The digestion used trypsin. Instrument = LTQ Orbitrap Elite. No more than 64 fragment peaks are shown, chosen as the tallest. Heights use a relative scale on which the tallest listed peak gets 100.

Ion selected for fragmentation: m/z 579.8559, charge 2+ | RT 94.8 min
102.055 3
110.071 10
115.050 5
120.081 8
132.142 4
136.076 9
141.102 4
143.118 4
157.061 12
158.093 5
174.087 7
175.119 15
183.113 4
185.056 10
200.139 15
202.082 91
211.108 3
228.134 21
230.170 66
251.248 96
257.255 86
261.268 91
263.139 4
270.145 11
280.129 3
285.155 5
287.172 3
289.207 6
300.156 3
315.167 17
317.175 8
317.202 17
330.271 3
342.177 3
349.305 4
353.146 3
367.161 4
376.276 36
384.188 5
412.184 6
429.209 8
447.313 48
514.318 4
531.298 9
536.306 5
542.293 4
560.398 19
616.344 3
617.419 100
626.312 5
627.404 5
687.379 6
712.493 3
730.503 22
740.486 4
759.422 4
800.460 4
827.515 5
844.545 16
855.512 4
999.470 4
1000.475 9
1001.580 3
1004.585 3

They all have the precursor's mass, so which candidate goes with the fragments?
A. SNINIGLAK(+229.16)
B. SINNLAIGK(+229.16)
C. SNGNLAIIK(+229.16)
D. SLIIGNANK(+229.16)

The answer is A. The number of matched b and y ions is 10 for A, 7 for B, 2 for C and 1 for D.

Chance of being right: 99%
Matched peaks:
a2: 174.087
b2-NH3: 185.056
b2: 202.082
tag ion: 230.170
internal-NIG: 285.155
a3: 287.172
b3: 315.167
internal-NIN: 342.177
y1: 376.276
b4-NH3: 412.184
b4: 429.209
y2: 447.313
b5: 542.293
y3: 560.398
y4: 617.419
y5: 730.503
y6-NH3: 827.515
y6: 844.545